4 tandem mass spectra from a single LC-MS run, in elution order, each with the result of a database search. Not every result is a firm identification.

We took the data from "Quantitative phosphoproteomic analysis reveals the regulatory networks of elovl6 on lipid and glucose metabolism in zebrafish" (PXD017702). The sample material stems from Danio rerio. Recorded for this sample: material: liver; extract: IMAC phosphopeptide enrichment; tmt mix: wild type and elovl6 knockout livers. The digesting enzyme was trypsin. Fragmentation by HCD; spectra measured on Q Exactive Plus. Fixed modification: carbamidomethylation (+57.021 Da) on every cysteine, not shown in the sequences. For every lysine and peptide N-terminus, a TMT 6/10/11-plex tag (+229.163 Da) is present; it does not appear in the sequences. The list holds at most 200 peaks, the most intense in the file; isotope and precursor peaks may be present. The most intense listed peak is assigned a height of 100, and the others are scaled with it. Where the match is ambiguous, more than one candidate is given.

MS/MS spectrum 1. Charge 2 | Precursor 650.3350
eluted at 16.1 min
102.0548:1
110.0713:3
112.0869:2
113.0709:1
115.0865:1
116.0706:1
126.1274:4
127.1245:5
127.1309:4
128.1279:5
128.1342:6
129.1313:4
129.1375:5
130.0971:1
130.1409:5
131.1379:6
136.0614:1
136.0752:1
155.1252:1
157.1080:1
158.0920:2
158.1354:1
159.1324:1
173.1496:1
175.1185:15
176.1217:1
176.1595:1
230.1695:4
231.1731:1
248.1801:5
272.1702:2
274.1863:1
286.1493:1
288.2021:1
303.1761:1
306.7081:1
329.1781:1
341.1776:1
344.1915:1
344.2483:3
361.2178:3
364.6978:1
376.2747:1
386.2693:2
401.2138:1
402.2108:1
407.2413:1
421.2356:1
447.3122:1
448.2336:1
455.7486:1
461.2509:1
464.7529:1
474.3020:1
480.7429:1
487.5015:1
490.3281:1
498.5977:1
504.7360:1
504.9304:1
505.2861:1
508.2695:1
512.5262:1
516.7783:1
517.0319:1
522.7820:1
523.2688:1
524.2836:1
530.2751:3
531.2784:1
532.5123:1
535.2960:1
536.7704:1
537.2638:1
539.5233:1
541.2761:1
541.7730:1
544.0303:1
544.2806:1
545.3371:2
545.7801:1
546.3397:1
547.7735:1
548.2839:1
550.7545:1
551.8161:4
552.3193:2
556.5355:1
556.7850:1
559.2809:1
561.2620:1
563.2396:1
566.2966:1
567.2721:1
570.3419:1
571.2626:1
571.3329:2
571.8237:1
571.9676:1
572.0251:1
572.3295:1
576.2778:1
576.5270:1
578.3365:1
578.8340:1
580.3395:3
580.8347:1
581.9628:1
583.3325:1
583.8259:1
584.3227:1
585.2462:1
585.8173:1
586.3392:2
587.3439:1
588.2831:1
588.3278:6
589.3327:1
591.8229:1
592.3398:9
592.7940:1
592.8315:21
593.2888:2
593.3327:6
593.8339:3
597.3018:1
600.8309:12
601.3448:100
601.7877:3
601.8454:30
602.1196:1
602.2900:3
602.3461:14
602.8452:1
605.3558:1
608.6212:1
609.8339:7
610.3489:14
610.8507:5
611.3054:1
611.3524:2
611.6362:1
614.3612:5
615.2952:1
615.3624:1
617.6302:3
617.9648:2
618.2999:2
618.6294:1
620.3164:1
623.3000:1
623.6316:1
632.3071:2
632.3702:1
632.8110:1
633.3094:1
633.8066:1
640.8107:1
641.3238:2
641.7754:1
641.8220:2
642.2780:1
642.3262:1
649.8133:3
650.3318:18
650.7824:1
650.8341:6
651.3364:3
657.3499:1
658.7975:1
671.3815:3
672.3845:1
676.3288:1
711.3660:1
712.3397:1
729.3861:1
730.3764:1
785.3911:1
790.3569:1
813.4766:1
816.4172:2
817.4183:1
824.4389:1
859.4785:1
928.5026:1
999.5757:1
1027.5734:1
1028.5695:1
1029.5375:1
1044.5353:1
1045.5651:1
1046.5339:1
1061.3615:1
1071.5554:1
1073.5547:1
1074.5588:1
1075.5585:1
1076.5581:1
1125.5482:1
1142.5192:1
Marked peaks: 112.0869 [immonium R-NH3], 126.1274 [reporter ion], 127.1245 [reporter ion], 127.1309 [reporter ion], 128.1279 [reporter ion], 128.1342 [reporter ion], 129.1313 [reporter ion], 129.1375 [reporter ion], 130.1409 [reporter ion], 131.1379 [reporter ion], 157.1080 [y(1)-H2O+], 158.0920 [y(1)-NH3+], 175.1185 [y(1)+], 176.1217 [y(1)+ isotope], 230.1695 [whole tag], 231.1731 [whole tag isotope], 274.1863 [y(2)+], 329.1781 [b(4)-H3PO4++], 344.1915 [y(3)-NH3+], 361.2178 [y(3)+], 364.6978 [b(5)-H3PO4++], 386.2693 [b(1)+], 421.2356 [b(6)-H3PO4++], 464.7529 [b(7)-H3PO4++], 474.3020 [y(4)+], 504.7360 [b(7)-H2O++], 545.3371 [y(5)+], 546.3397 [y(5)+ isotope], 588.3278 [b(3)+], 589.3327 [b(3)+ isotope], 601.3448 [prec-H3PO4++], 601.8454 [prec-H3PO4++ isotope], 602.3461 [prec-H3PO4++ 2nd isotope], 602.8452 [prec-H3PO4++ 3rd isotope], 614.3612 [y(6)-H3PO4+], 615.3624 [y(6)-H3PO4+ isotope], 641.3238 [prec-H2O++], 641.8220 [prec-NH3++], 642.3262 [prec-NH3++ isotope], 650.3318 [prec++], 650.8341 [prec++ isotope], 651.3364 [prec++ 2nd isotope], 657.3499 [b(4)-H3PO4+], 712.3397 [y(6)+], 729.3861 [y(7)-H3PO4+], 816.4172 [y(8)-H3PO4+], 817.4183 [y(8)-H3PO4+ isotope], 928.5026 [b(7)-H3PO4+], 1027.5734 [b(8)-H3PO4+], 1028.5695 [b(8)-H3PO4+ isotope], 1125.5482 [b(8)+]
Candidate: RSDS[+79.9663]AISVR, 98%
Intensity explained: 56%
From protein: E3 ubiquitin-protein ligase TRAF7 (traf7, A1L1U9)

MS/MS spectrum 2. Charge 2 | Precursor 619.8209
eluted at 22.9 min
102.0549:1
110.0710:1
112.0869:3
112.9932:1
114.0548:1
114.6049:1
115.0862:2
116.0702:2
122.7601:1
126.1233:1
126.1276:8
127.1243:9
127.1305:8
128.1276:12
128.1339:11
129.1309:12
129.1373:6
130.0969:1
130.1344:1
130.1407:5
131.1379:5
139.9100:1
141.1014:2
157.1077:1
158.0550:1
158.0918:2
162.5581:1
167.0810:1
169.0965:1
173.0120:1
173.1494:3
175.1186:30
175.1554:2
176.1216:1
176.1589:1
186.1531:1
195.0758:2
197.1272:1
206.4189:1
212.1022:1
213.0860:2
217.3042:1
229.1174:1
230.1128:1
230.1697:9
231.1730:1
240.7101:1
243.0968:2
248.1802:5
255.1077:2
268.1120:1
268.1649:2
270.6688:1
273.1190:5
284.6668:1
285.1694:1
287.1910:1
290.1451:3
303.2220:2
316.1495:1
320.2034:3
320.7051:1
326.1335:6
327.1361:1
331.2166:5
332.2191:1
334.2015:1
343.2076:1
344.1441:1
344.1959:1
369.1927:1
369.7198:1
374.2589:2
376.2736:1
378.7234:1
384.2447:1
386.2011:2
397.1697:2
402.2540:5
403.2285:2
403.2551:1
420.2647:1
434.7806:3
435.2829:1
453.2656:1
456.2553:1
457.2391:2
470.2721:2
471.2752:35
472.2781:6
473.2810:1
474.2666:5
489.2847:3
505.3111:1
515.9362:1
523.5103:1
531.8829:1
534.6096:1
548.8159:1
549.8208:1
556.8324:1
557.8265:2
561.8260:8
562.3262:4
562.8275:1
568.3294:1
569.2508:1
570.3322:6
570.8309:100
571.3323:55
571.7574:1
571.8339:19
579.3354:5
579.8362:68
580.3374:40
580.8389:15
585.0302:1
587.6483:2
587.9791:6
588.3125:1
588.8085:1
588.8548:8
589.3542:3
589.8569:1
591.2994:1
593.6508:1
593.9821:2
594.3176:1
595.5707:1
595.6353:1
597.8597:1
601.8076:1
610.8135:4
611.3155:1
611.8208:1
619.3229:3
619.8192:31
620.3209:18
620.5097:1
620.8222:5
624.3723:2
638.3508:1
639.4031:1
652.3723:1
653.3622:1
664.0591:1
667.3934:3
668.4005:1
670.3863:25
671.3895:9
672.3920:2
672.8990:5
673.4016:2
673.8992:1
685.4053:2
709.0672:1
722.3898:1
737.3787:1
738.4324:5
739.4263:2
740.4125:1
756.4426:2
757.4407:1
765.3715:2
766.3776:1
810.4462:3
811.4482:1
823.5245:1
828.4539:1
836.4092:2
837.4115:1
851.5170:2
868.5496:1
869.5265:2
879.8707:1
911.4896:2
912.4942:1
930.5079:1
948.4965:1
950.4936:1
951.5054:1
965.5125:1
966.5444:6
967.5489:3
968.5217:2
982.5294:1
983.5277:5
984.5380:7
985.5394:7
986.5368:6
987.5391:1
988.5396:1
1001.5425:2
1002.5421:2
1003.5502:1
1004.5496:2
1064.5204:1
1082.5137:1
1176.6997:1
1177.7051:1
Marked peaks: 112.0869 [immonium R-NH3], 126.1233 [reporter ion], 126.1276 [reporter ion], 127.1243 [reporter ion], 127.1305 [reporter ion], 128.1276 [reporter ion], 128.1339 [reporter ion], 129.1309 [reporter ion], 129.1373 [reporter ion], 130.1344 [reporter ion], 130.1407 [reporter ion], 131.1379 [reporter ion], 157.1077 [y(1)-H2O+], 158.0918 [y(1)-NH3+], 175.1186 [y(1)+], 176.1216 [y(1)+ isotope], 197.1272 [int. PV], 229.1174 [int. ID], 230.1697 [whole tag], 231.1730 [whole tag isotope], 268.1649 [int. PVA], 273.1190 [y(2)-NH3+], 290.1451 [y(2)+], 303.2220 [a(1)+], 331.2166 [b(1)+], 332.2191 [b(1)+ isotope], 374.2589 [a(2)+], 384.2447 [b(2)-H2O+], 386.2011 [y(3)-NH3+], 402.2540 [b(2)+], 403.2285 [y(3)+], 403.2551 [b(2)+ isotope], 456.2553 [y(4)-H2O+], 457.2391 [y(4)-NH3+], 471.2752 [b(3)-H3PO4+], 472.2781 [b(3)-H3PO4+ isotope], 473.2810 [b(3)-H3PO4+ 2nd isotope], 474.2666 [y(4)+], 568.3294 [b(4)-H3PO4+], 569.2508 [b(3)+], 570.8309 [prec-H3PO4++], 571.3323 [prec-H3PO4++ isotope], 571.8339 [prec-H3PO4++ 2nd isotope], 610.8135 [prec-H2O++], 611.3155 [prec-H2O++ isotope], 611.8208 [prec-H2O++ 2nd isotope], 619.8192 [prec++], 620.3209 [prec++ isotope], 620.8222 [prec++ 2nd isotope], 652.3723 [y(6)-H2O+], 653.3622 [y(6)-NH3+], 667.3934 [b(5)-H3PO4+], 668.4005 [b(5)-H3PO4+ isotope], 670.3863 [y(6)+], 671.3895 [y(6)+ isotope], 672.3920 [y(6)+ 2nd isotope], 673.4016 [y(6)+ 3rd isotope], 737.3787 [a(5)+], 738.4324 [b(6)-H3PO4+], 765.3715 [b(5)+], 766.3776 [b(5)+ isotope], 810.4462 [y(8)-H3PO4+], 811.4482 [y(8)-H3PO4+ isotope], 836.4092 [b(6)+], 837.4115 [b(6)+ isotope], 851.5170 [b(7)-H3PO4+], 966.5444 [b(8)-H3PO4+], 967.5489 [b(8)-H3PO4+ isotope], 1064.5204 [b(8)+]
Candidate: TAS[+79.9663]PVAIDR, 99%
Intensity explained: 61%
From protein: MAP7 domain-containing protein 1a isoform X1 (map7d1a, A0AB32T9H0)

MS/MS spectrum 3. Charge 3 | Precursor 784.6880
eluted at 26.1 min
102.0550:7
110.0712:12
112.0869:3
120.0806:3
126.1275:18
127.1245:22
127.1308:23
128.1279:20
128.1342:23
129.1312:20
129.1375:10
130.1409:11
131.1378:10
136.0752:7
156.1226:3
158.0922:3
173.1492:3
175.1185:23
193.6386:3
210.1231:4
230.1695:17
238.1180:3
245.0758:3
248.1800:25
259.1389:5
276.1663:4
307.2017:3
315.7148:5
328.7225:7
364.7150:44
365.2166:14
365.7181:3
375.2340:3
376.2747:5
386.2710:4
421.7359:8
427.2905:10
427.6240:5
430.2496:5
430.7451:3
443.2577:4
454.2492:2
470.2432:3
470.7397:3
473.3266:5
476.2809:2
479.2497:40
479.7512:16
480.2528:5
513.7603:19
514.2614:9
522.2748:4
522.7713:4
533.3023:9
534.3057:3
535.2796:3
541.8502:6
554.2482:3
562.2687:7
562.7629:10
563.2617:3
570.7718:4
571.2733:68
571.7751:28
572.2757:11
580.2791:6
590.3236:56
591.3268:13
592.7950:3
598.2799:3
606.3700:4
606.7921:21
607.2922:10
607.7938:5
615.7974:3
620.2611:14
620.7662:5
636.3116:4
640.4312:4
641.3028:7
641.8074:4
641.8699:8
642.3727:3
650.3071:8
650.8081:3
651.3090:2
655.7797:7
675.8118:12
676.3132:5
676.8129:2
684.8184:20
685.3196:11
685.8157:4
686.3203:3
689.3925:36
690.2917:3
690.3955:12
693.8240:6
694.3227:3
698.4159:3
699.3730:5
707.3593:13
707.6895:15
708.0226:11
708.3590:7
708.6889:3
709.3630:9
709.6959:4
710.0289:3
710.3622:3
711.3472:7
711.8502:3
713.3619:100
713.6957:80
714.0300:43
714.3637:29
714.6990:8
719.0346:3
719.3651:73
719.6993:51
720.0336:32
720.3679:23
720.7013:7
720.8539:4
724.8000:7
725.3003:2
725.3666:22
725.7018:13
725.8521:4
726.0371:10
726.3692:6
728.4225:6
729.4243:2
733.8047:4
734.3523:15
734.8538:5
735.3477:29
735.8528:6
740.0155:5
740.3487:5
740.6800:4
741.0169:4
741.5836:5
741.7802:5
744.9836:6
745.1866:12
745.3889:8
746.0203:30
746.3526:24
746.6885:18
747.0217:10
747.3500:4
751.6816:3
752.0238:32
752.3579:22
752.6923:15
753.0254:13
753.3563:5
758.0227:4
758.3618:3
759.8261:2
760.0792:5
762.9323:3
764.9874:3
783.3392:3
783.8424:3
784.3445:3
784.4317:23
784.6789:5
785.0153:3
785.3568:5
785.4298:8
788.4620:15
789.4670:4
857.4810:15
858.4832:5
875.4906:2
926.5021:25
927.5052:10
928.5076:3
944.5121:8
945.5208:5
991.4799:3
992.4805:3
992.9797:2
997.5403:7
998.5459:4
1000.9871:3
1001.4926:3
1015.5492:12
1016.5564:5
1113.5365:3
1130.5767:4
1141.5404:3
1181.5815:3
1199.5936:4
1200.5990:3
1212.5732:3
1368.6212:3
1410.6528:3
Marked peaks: 112.0869 [immonium R-NH3], 126.1275 [reporter ion], 127.1245 [reporter ion], 127.1308 [reporter ion], 128.1279 [reporter ion], 128.1342 [reporter ion], 129.1312 [reporter ion], 129.1375 [reporter ion], 130.1409 [reporter ion], 131.1378 [reporter ion], 158.0922 [y(1)-NH3+], 175.1185 [y(1)+], 193.6386 [b(1)++], 230.1695 [whole tag], 259.1389 [y(2)-NH3+], 276.1663 [y(2)+], 307.2017 [b(3)++], 364.7150 [b(4)++], 365.2166 [b(4)++ isotope], 365.7181 [b(4)++ 2nd isotope], 375.2340 [y(3)+], 386.2710 [b(1)+], 421.7359 [b(5)++], 470.2432 [b(6)-H2O++], 470.7397 [b(6)-NH3++], 476.2809 [y(4)+], 479.2497 [b(6)++], 479.7512 [b(6)++ isotope], 480.2528 [b(6)++ 2nd isotope], 513.7603 [b(7)-H3PO4++], 514.2614 [b(7)-H3PO4++ isotope], 533.3023 [y(5)+], 534.3057 [y(5)+ isotope], 571.2733 [b(8)-H3PO4++], 571.7751 [b(8)-H3PO4++ isotope], 572.2757 [b(8)-H3PO4++ 2nd isotope], 590.3236 [y(6)+], 591.3268 [y(6)+ isotope], 606.7921 [b(9)-H3PO4++], 607.2922 [b(9)-H3PO4++ isotope], 607.7938 [b(9)-H3PO4++ 2nd isotope], 620.2611 [b(8)++], 620.7662 [b(8)++ isotope], 650.3071 [b(10)-H3PO4++], 650.8081 [b(10)-H3PO4++ isotope], 651.3090 [b(10)-H3PO4++ 2nd isotope], 655.7797 [b(9)++], 689.3925 [y(7)+], 690.2917 [b(10)-H2O++], 690.3955 [y(7)+ isotope], 728.4225 [b(4)+], 729.4243 [b(4)+ isotope], 733.8047 [b(11)-H3PO4++], 752.0238 [prec-H3PO4+++], 752.3579 [prec-H3PO4+++ isotope], 752.6923 [prec-H3PO4+++ 2nd isotope], 753.0254 [prec-H3PO4+++ 3rd isotope], 784.6789 [prec+++], 785.0153 [prec+++ isotope], 785.3568 [prec+++ 2nd isotope], 788.4620 [y(8)+], 789.4670 [y(8)+ isotope], 857.4810 [y(9)-H3PO4+], 858.4832 [y(9)-H3PO4+ isotope], 944.5121 [y(10)-H3PO4+], 945.5208 [y(10)-H3PO4+ isotope], 1015.5492 [y(11)-H3PO4+], 1016.5564 [y(11)-H3PO4+ isotope], 1113.5365 [y(11)+], 1130.5767 [y(12)-H3PO4+], 1141.5404 [b(8)-H3PO4+], 1212.5732 [b(9)-H3PO4+]
Candidate: RLNDNDS[+79.9663]DASS[+79.9663]VVGGTVTR, 95%
Intensity explained: 42%
From protein: Lamin A (lmna, B3DKC5)

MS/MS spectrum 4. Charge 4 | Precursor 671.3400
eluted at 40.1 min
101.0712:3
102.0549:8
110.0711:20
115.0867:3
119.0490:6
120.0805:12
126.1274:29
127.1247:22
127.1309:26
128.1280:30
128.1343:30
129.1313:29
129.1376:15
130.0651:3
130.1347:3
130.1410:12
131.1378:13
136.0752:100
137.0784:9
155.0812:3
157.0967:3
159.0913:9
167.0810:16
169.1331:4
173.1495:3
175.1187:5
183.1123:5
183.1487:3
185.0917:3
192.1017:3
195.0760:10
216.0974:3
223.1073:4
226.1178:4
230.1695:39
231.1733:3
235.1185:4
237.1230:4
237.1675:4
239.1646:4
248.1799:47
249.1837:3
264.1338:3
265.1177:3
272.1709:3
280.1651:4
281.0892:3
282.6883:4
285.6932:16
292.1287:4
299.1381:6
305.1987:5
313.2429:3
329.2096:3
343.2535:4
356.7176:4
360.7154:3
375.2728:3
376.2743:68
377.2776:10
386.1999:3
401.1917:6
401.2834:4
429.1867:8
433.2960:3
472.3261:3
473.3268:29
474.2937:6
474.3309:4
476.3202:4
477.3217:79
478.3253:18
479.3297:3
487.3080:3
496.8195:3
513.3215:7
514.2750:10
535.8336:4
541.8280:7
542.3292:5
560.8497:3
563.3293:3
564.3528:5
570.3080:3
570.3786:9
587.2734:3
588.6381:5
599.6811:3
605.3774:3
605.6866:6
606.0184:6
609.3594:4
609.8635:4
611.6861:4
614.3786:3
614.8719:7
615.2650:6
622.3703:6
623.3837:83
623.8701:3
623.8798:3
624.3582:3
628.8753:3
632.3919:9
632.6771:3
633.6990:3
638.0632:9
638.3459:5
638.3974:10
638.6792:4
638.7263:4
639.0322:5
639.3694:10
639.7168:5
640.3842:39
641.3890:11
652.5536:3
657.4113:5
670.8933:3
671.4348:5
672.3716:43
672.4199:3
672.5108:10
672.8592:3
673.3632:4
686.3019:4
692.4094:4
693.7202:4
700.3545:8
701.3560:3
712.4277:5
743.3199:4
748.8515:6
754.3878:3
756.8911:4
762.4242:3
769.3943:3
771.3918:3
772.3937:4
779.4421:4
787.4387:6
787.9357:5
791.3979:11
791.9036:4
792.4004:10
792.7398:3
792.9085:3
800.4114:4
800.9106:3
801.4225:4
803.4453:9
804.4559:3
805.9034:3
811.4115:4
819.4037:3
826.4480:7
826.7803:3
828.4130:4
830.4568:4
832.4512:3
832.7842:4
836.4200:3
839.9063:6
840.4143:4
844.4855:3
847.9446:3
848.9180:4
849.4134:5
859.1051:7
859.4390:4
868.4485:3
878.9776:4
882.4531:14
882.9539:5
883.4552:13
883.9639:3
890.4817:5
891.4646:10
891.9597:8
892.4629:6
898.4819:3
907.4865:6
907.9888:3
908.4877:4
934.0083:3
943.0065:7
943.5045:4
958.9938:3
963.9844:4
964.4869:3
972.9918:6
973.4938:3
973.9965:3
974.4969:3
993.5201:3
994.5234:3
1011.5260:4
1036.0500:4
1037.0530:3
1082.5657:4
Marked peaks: 101.0712 [immonium Q], 110.0711 [immonium H], 126.1274 [reporter ion], 127.1247 [reporter ion], 127.1309 [reporter ion], 128.1280 [reporter ion], 128.1343 [reporter ion], 129.1313 [reporter ion], 129.1376 [reporter ion], 130.1347 [reporter ion], 130.1410 [reporter ion], 131.1378 [reporter ion], 136.0752 [immonium Y], 137.0784 [immonium Y isotope], 159.0913 [immonium W], 226.1178 [int. AGP], 230.1695 [whole tag], 231.1733 [whole tag isotope], 239.1646 [y(2)++], 343.2535 [b(1)+], 376.2743 [y(1)+], 377.2776 [y(1)+ isotope], 477.3217 [y(2)+], 478.3253 [y(2)+ isotope], 479.3297 [y(2)+ 2nd isotope], 622.3703 [y(3)-H2O+], 640.3842 [y(3)+], 641.3890 [y(3)+ isotope], 791.3979 [b(13)-H3PO4++], 791.9036 [b(13)-H3PO4++ isotope], 803.4453 [y(4)+], 804.4559 [y(4)+ isotope], 847.9446 [b(14)-H3PO4++], 890.4817 [y(5)+], 891.4646 [b(15)-H3PO4++], 891.9597 [b(15)-H3PO4++ isotope], 892.4629 [b(15)-H3PO4++ 2nd isotope], 972.9918 [b(16)-H3PO4++], 973.4938 [b(16)-H3PO4++ isotope], 973.9965 [b(16)-H3PO4++ 2nd isotope], 974.4969 [b(16)-H3PO4++ 3rd isotope]
Candidate: IS[+79.9663]PPHWAGPPSQDLSYYTK, 75%; ISPPHWAGPPS[+79.9663]QDLSYYTK, 15%
Localization is not certain.